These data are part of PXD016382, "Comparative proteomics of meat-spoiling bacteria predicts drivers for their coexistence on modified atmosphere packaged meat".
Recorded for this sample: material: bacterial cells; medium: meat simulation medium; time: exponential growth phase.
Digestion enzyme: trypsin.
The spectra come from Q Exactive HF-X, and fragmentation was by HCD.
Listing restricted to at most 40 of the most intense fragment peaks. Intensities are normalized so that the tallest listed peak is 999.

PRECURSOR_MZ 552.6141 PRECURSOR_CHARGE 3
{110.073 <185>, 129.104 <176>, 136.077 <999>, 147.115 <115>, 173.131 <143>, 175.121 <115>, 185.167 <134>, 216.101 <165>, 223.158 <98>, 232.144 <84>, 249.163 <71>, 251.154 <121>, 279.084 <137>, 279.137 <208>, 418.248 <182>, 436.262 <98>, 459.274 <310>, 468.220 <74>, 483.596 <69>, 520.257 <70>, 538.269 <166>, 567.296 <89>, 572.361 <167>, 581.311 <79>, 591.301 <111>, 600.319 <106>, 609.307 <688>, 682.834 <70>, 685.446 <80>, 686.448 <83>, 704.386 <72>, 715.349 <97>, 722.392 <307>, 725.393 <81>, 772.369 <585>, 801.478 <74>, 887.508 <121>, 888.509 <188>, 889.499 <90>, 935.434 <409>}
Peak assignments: {"y1+ +R": 175.121, "y2+ +G": 232.144, "y4+ +SV": 418.248, "y6+ +E(-18.01)A": 600.319, "b2+ +HI": 251.154, "b5+ +DTA": 538.269, "b6+ +A": 609.307, "b7+ +I": 722.392, "b5-H2O+": 520.257, "b6-H2O+": 591.301, "b7-H2O+": 704.386, "a2+": 223.158, "a6+": 581.311, "H immonium": 110.073, "Y immonium": 136.077}
Best match: HIDTAAIYGNE(-18.01)ASVGR
Match confidence: 0.75
Observed mass: 1654.820 Da